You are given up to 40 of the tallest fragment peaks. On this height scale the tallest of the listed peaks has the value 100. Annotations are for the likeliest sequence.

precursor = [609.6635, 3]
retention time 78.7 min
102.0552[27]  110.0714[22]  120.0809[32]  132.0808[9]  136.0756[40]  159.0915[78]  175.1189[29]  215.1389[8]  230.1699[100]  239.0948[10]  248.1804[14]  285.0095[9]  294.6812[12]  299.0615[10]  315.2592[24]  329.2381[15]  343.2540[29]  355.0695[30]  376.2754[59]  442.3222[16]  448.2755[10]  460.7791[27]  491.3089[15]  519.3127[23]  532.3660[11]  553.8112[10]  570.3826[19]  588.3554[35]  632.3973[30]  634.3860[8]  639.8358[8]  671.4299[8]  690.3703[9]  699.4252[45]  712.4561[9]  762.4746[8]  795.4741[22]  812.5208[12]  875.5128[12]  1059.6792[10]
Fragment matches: y1 at 376.2754; y3 at 588.3554; y3++ at 294.6812; b2 at 448.2755; b3 at 519.3127; b4 at 632.3973; immonium E at 102.0552; immonium F at 120.0809; immonium Y at 136.0756; immonium W at 159.0915; intact tag at 230.1699
Call: [TMT6plex]-FAALYWEEPDK[TMT6plex]
P(correct): 99%
Lower-ranked matches: none in contention
Elemental formula: C82[13C]8H129N15[15N]2O23; Calculated mass: 1825.9656 Da; Error: +1.7 ppm; Intensity explained: 49%; Source protein: bis(5'-adenosyl)-triphosphatase (ENPP4, I3K207); Measured neutral mass: 1825.969 Da; Stretches of unproven order: F1-A2, Y5-E8, P9-D10

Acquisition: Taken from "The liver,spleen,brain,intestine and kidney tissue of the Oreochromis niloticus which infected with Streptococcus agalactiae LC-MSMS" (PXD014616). The sample was prepared from Oreochromis niloticus niloticus. Tissue lysis in urea/SDS, reduction, alkylation, trypsin digestion, TMT labelling, pooling, high-pH reversed-phase fractionation, then nanoLC C18 with Q Exactive MS/MS (m/z 350-1300). Experimental condition: fraction: 10. Protein digestion was performed with trypsin. Tandem mass spectra were obtained on Q Exactive by means of HCD fragmentation.